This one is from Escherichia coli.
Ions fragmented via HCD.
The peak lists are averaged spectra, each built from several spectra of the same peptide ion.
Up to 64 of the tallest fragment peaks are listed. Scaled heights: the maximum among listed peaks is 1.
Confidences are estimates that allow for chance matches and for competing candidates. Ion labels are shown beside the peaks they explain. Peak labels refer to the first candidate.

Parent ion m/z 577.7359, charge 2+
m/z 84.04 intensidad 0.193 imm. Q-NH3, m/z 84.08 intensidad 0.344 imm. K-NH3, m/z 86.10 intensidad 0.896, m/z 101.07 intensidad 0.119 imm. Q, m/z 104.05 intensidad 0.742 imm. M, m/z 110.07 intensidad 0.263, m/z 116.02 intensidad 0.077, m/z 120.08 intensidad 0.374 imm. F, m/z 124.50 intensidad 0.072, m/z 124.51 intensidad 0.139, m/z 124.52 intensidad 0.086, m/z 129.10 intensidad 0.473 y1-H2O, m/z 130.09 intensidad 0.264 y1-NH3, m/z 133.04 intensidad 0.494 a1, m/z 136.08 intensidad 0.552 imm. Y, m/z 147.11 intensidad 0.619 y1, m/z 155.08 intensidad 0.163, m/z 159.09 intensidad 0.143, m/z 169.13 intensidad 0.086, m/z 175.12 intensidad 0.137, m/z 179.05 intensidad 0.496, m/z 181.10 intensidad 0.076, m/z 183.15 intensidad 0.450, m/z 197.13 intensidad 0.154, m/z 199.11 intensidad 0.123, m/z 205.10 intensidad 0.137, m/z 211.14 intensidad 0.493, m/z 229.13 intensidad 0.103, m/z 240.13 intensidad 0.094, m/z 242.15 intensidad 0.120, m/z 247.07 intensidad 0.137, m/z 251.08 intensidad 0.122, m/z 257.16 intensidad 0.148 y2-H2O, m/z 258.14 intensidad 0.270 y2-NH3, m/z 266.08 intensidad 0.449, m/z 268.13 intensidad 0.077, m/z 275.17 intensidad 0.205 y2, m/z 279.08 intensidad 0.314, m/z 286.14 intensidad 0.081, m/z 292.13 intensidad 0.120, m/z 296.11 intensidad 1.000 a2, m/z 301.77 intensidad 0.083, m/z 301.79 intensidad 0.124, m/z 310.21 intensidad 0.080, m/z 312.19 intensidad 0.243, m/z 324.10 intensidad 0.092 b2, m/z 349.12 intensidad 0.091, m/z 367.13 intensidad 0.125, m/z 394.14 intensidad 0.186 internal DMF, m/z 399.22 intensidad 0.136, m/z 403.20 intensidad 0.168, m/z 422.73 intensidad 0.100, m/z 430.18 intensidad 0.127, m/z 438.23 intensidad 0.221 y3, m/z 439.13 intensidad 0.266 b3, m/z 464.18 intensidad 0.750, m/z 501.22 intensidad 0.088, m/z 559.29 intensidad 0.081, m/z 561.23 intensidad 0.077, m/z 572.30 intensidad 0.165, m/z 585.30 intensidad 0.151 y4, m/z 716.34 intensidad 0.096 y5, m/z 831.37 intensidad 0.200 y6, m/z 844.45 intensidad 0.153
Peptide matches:
#1 C(+57.02)YDMFYQK (confident, 99%)
Mods: carbamidomethylation on C1
Calculated mass: 1153.4573 Da
Intensity explained: 46%
Bonds covered: 6 of 7
Order not fixed by the main ion series: C1-Y2